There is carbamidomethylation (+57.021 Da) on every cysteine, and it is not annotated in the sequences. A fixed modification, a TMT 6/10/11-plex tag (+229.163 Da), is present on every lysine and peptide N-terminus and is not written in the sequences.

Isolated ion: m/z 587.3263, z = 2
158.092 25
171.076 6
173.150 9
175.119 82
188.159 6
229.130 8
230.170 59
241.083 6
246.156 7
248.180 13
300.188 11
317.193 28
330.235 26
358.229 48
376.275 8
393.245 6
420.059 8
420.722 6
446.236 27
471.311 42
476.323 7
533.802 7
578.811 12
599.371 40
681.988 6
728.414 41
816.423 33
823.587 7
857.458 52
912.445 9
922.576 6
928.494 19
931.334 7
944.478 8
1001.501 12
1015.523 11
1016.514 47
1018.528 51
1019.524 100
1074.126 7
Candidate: QLQEEAAR, 0.99
Mods: only the fixed ones | Theoretical neutral mass: 1172.6352 Da | Error: +2.4 ppm | Bonds covered: 7 of 7 | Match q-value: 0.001 | From protein: Leucine zipper putative tumor suppressor 3 (LZTS3, O60299) | Organism: Homo sapiens | Measured neutral mass: 1172.638 Da | Order not fixed by the main ion series: none
Assignments: 175.12 is y1, 230.17 is whole tag, 857.46 is b5, 358.23 is b1, 471.31 is b2, 728.41 is b4, 599.37 is b3, 816.42 is y7, 317.19 is y3, 446.24 is y4, 330.24 is a1, 158.09 is y1-NH3, 928.49 is b6, 578.81 is parent-NH3^2, 229.13 is y2-NH3, 246.16 is y2

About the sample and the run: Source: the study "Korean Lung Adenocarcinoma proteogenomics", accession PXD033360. Species sampled: Homo sapiens. Experimental condition: material: lung tissue; clinical group: never-smoker lung adenocarcinoma without EGFR or ALK alteration; extract: tryptic peptides, high-pH reversed-phase fraction, global proteome; fraction: 15. Cleavage enzyme: trypsin. Instrument used: Q Exactive. Fragmentation used: HCD.